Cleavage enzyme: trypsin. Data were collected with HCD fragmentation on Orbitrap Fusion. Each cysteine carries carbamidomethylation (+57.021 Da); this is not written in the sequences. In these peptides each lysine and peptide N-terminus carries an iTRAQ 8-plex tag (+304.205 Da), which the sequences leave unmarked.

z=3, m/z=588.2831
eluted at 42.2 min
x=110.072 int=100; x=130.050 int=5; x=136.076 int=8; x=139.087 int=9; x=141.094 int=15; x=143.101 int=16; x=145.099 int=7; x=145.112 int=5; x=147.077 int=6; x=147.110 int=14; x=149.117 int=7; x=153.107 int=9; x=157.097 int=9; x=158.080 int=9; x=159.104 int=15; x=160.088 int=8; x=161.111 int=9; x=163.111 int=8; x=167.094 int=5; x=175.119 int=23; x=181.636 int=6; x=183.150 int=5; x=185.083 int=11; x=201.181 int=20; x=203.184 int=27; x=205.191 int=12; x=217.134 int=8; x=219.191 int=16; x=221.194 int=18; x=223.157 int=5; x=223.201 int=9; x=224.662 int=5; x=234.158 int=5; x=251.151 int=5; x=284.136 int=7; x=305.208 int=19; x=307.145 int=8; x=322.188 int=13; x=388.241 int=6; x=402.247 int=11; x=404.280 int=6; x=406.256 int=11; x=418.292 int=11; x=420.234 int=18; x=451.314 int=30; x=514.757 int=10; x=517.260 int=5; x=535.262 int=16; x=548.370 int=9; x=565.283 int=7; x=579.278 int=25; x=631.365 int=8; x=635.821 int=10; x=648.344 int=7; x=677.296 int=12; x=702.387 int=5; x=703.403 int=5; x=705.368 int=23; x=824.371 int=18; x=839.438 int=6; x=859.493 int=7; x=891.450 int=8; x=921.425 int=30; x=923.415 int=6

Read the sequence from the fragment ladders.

The precursor ion (m/z 588.2831, charge 3+) has a neutral mass of 1761.827 Da.

y ions, from the C-terminus, starting at water plus a proton (19.018):
y1 175.119: +156.101 = R
y3 402.247: +227.128 = a gap that could be A + R, or L/I + N, or Q + V
y5 677.296: +275.049 = a gap that could be C(+57.02) + D
y6 824.371: +147.075 = F
y7 921.425: +97.054 = P
Final y -> MH+: 841.41 = an unassigned stretch

With a proton (1.007) as the starting point, the b ladder from the N-terminus reads:
b1 420.234: +419.227 = a gap consistent with D, after taking off the terminal +304.21
b2 535.262: +115.028 = D
b3 648.344: +113.082 = L/I
b4 705.368: +57.024 = G

Joining the ladders at b 705.368 and y 921.425: 137.05 = H

From these steps alone: [419.227]DLGHPF[275.049][227.128]R. Each L may be isoleucine.

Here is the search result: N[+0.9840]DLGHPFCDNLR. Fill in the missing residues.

[+304.2054]-N[+0.9840] accounts for the 419.227 gap (calc. 419.232).
C[+57.0215]D accounts for the 275.049 gap (calc. 275.058).
NL accounts for the 227.128 gap (calc. 227.127).
The whole peptide comes to 1761.841 Da, against 1761.827 measured.

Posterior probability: 99%
Marked peaks:
ion	m/z
imm. H	110.072
y7	921.425
y1	175.119
b4	705.368
cleaved tag	305.208
b1	420.234
y6	824.371
b2	535.262
y5	677.296
y3	402.247
b3	648.344
b2-H2O	517.260